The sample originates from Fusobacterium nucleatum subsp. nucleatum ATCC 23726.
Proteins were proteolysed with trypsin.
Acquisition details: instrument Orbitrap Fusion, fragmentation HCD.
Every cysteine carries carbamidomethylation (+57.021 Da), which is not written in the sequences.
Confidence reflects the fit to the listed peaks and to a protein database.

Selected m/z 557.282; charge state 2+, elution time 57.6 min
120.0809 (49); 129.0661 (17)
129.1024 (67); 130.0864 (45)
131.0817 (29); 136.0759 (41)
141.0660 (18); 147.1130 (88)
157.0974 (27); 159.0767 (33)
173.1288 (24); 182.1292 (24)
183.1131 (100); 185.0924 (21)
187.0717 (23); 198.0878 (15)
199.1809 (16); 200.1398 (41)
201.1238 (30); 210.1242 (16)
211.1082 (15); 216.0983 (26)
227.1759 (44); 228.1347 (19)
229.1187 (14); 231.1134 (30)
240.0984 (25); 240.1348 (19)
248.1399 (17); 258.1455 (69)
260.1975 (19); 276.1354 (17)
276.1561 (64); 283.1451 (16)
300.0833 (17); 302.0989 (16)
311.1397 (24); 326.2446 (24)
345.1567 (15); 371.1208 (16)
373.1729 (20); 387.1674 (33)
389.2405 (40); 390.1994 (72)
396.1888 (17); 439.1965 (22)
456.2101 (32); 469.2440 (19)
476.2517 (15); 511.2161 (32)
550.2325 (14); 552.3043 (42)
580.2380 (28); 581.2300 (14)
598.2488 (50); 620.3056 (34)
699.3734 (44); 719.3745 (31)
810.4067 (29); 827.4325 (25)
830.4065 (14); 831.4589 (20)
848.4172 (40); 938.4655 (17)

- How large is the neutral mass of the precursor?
  1112.549 Da; that is (m/z − 1.00728) times 2.

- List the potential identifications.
  ASQQFYIEK - confident, 99%

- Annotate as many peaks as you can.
  immonium F = 120.0809, y1-H2O = 129.1024, y1-NH3 = 130.0864, a2 = 131.0817, immonium Y = 136.0759, b2-H2O = 141.0660, y1 = 147.1130, b2 = 159.0767, y2-H2O = 258.1455, y2 = 276.1561, y3 = 389.2405, internal QFY = 439.1965, y7-H2O(2+) = 469.2440, y4 = 552.3043, y5 = 699.3734, y6-NH3 = 810.4067, y6 = 827.4325, y7-NH3 = 938.4655

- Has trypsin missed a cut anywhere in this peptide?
  There are none.